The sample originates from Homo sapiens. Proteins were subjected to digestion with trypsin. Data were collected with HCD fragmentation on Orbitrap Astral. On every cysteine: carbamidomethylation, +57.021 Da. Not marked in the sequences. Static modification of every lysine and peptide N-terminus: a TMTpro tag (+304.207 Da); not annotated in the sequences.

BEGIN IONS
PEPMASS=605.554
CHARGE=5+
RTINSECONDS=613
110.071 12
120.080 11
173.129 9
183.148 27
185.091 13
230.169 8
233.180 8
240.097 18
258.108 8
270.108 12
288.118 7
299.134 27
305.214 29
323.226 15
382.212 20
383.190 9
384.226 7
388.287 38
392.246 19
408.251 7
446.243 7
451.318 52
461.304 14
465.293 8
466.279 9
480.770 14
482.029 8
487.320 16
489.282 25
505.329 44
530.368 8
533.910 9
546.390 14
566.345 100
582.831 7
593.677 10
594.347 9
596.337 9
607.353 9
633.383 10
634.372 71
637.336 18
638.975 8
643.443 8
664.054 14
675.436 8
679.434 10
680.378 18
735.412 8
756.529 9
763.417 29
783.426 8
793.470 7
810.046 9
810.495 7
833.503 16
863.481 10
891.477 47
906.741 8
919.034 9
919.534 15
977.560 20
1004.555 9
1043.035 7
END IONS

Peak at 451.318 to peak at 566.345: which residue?
Difference 115.027, in line with aspartate (D) (residue mass 115.027).

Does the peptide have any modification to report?
No, none to report.

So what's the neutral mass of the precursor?
Neutral mass = 5 × (m/z − 1.00728) = 3022.734 Da.

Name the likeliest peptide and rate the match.
SIEEQLGTEIKPIPSNIDK - 0.99

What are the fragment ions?
451.32,y1
566.35,y2
679.43,y3
793.47,y4
977.56,y6
489.28,y6 2+
594.35,y8 2+
810.50,y9 2+
392.25,b1
505.33,b2
634.37,b3
763.42,b4
891.48,b5
1004.56,b6
919.03,b11 2+
863.48,y5-NH3
480.77,y6-NH3 2+
487.32,b2-H2O
185.09,int PS
240.10,int EQ-H2O
258.11,int EQ
270.11,int GTE-H2O
288.12,int GTE
299.13,int PSN
546.39,int IK
643.44,int IKP
675.44,int EIK
756.53,int IKPI
305.21,tag ion
919.53,b11 2+ M+1